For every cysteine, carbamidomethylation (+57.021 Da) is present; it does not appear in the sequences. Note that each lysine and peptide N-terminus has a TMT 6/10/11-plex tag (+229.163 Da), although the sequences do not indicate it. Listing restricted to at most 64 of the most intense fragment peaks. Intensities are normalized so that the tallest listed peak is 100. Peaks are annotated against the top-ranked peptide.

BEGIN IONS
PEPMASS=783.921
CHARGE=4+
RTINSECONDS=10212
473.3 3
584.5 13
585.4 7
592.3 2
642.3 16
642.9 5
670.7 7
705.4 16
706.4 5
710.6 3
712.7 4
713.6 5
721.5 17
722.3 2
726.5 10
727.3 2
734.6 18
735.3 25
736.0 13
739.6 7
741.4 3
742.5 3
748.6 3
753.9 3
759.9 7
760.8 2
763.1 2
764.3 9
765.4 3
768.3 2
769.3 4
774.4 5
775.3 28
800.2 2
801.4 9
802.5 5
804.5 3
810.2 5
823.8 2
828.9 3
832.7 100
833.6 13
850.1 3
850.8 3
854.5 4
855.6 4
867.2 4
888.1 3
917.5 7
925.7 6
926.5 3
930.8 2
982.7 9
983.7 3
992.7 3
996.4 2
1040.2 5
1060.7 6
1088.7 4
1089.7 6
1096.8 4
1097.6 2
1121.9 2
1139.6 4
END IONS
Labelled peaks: 584.5 = y6^2+ | 592.3 = b3 | 642.3 = b9^2+ or y7^2+ | 705.4 = b4 | 706.4 = b4 M+1 | 734.6 = y10^2+ | 735.3 = b10^2+ | 832.7 = y12^2+ | 917.5 = b6 | 982.7 = y14^2+
Likeliest peptide: NFTIPDHDNWPVGAGDSSFIKK
Posterior probability: 99%
Other possibilities: none
Modified residues: only the fixed ones | Molecular formula: C135[13C]12H221N32[15N]3O40 | Explained intensity: 43% | Bond coverage: 7 of 21 | Protein: Peroxisomal trans-2-enoyl-CoA reductase (Pecr, Q9WVK3) | Position in protein: 271-292 | Protein's organism: Rattus norvegicus | Stretches of unproven order: N1-T3, P5-D6, H7-D8, N9-W10, P11-V12, G13-D16, S17-K22

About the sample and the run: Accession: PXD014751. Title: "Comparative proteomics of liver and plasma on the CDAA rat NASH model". Sample organism: Rattus norvegicus. Proteolysis was carried out with trypsin. Acquired on Orbitrap Fusion Lumos with CID. Fragment masses are of low resolution, good to about 0.5 m/z.